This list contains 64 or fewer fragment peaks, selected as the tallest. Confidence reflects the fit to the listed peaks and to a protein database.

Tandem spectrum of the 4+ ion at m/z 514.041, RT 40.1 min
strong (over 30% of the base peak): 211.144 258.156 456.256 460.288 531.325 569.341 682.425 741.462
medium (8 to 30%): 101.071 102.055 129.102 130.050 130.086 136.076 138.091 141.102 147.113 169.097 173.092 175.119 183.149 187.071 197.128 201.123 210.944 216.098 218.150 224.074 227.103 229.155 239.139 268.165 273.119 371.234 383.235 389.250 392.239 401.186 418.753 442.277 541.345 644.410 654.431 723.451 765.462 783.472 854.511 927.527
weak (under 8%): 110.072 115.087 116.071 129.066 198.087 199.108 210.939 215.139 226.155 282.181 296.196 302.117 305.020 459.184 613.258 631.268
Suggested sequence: REVAIITAGSQGEPLAALTR (99%)
PTMs: none
Chemical formula: C88H153N27O29
Backbone bonds with an ion: 12 of 19
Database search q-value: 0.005
Protein match: Ribonuclease J2 (rnjB, O31760)
Protein's organism: Bacillus subtilis
Observed mass: 2052.135 Da
Identified fragments: immonium Q = 101.071, immonium E = 102.055, int(AG) = 129.066, int(TA) = 173.092, y1 = 175.119, int(PL-CO) = 183.149, int(GE) = 187.071, int(IT-H2O) = 197.128, int(SQ-H2O) = 198.087, int(EP-CO) = 199.108, int(PL) = 211.144, int(IT) = 215.139, int(SQ) = 216.098, int(EP) = 227.103, a2 = 258.156, int(GSQ) = 273.119, int(PLA) = 282.181, y7++ = 371.234, b7-H2O++ = 383.235, y3 = 389.250, b7++ = 392.239, b8-H2O++ = 418.753, y4-H2O = 442.277, b4 = 456.256, y4 = 460.288, y5 = 531.325, a5 = 541.345, b5 = 569.341, y6 = 644.410, a6 = 654.431, b6 = 682.425, y7-H2O = 723.451, y7 = 741.462, b7-H2O = 765.462, b7 = 783.472, b8 = 854.511, y9 = 927.527

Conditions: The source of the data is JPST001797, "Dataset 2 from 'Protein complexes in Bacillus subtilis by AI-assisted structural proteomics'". The specimen is from Bacillus subtilis subsp. subtilis str. 168. Experimental condition: strain: 168; material: cell debris (insoluble fraction); treatment: in-cell crosslinking with DSSO; fraction: SCX 6, SEC 8. For digestion, trypsin was used. Instrument of acquisition: Q Exactive HF.